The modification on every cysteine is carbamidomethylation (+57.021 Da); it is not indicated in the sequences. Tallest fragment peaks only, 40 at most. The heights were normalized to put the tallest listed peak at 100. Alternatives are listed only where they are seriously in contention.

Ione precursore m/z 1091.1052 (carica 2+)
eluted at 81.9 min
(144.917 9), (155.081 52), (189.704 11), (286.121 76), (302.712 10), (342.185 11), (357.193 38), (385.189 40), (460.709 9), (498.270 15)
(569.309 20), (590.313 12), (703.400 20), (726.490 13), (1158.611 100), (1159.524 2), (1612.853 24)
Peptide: LVPGMVIAIEPMINLGTADVK (60%); something else (40%)
Explained peaks:
(144.917 9) <?>, (155.081 52) <?>, (189.704 11) <?>, (286.121 76) <int(PGM)>, (302.712 10) <?>, (342.185 11) <int(PMI)>, (357.193 38) <?>, (385.189 40) <int(VPGM)>, (460.709 9) <?>, (498.270 15) <b5>
(569.309 20) <int(PMINL)>, (590.313 12) <y6>, (703.400 20) <y7>, (726.490 13) <?>, (1158.611 100) <y11>, (1159.524 2) <?>, (1612.853 24) <?>

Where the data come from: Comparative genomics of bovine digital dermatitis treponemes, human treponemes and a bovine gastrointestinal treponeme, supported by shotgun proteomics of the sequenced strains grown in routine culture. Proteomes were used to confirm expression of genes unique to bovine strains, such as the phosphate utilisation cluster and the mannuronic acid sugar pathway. Proteins were subjected to digestion with trypsin. Spectra from Q Exactive.